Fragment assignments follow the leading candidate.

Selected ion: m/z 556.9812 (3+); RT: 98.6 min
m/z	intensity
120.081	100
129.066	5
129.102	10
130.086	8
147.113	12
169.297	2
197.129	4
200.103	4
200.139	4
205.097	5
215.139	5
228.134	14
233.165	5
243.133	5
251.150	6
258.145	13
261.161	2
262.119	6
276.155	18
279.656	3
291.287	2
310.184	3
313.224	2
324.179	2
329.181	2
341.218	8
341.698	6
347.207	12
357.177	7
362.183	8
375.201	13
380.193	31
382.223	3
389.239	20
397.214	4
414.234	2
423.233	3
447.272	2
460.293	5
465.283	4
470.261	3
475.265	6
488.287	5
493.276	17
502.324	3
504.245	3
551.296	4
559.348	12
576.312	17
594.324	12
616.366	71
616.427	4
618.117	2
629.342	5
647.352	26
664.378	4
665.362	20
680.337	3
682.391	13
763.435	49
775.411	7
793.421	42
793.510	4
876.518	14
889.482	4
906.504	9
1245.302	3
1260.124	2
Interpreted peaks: 120.081 imm(F) | 129.102 y1-H2O | 130.086 y1-NH3 | 147.113 y1 | 200.103 internal AQ | 205.097 internal FG | 215.139 a2 | 228.134 internal GGI | 233.165 internal LF-CO | 243.133 b2 | 251.150 internal LH | 258.145 y2-H2O | 261.161 internal LF | 262.119 internal FGG | 276.155 y2 | 324.179 b6-H2O(2+) | 341.218 internal GGII | 362.183 b3-H2O | 375.201 internal LFGG | 380.193 b3 | 382.223 y7(2+) | 389.239 y3 | 397.214 b7(2+) | 414.234 internal ITAQ | 423.233 internal HITA | 465.283 a4 | 475.265 b4-H2O | 493.276 b4 | 502.324 y4 | 559.348 y5 | 576.312 b5-H2O | 594.324 b5 | 616.366 y6 | 647.352 b6-H2O | 665.362 b6 | 763.435 y7 | 775.411 b7-H2O | 793.421 b7 | 876.518 y8 | 889.482 b8-NH3 | 906.504 b8
Proposed peptide: ELHITAQLFGGIIEK, probability 0.99
Mods: none
Precursor mass error: -1.7 ppm
Bond coverage: 13 of 14
Protein's organism: Trichoplusia ni
Measured neutral mass: 1667.922 Da

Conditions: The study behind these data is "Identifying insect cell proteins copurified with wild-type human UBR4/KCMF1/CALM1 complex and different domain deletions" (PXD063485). The sample material stems from Trichoplusia ni. Recorded for this sample: strain: High Five cells; material: purified recombinant human UBR4/KCMF1/CALM1 complex with copurified insect proteins; extract: HisTrap affinity and size-exclusion purification. Protease used: trypsin. These are HCD spectra acquired on Orbitrap Exploris 480.